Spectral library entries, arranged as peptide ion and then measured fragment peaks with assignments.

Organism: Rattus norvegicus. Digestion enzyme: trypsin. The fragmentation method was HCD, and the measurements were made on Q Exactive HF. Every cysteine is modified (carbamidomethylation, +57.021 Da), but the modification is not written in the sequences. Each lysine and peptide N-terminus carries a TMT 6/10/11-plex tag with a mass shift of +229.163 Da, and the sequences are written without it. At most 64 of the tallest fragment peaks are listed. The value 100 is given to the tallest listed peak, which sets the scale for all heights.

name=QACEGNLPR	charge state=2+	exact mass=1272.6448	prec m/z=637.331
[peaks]
1116.530:100
255.146:94 y2-NH3
230.171:84 cleaved tag
889.402:83 b6
1119.536:75
216.782:66
358.228:61 b1
175.119:60 y1
1115.535:54
916.434:54 y8
216.805:52
556.319:50 y5
1002.486:46 b7
628.820:45 parent-NH3 2+
272.171:41 y2
529.304:37
718.337:36 b4
529.639:34
1044.484:32
583.325:29
793.442:28
429.266:27 b2
330.232:26 a1
629.340:23
611.319:23
112.087:23 imm. R-NH3
845.388:21 y7
110.071:20
775.363:19 b5
689.342:19
599.368:18
974.500:17
589.296:17 b3
878.433:16
216.833:16
793.954:16
628.338:16
304.317:15
486.290:14
583.657:14
158.092:13 y1-NH3
248.182:13
1099.512:12
216.764:12
616.317:12
304.282:12
877.920:12
861.406:12 a6
201.336:11
685.361:11 y6
796.408:11
501.746:10
114.055:10
502.789:9
979.613:9
434.251:9
868.132:9
614.327:9
181.564:9
175.157:8
183.337:8
283.615:8
216.721:8
113.608:8
Probability correct: 0.99

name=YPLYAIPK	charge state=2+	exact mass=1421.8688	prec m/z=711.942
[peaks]
473.329:100 y2
230.171:96 cleaved tag
393.234:61 b1
110.072:58
376.276:49 y1
334.161:47
248.181:33
120.081:27
1030.653:26 y7
976.533:24
365.239:24 a1
136.076:24 imm. Y
837.471:19 b5
247.130:18
444.244:18
950.564:17 b6
793.432:15
436.248:15
820.492:14
676.393:14
804.448:14
175.119:14
184.097:13
683.922:13
905.493:11
529.321:11
988.525:11
343.256:11
766.436:11 b4
475.345:10
133.043:10
657.454:10 y4
958.520:10
586.419:10 y3
917.446:9
1089.618:9
719.433:9
102.056:8
329.239:8
211.144:8
802.482:8
101.072:8
1267.745:7
1240.632:7
733.460:7
703.401:7
696.716:7
941.487:7
1266.754:7
484.225:7
212.103:7
234.146:6
316.150:6
347.169:6
487.310:6
1265.752:6
253.094:6
597.309:6
273.213:6
159.092:6
975.540:6
183.149:6
698.411:6
489.361:6
Probability correct: 0.99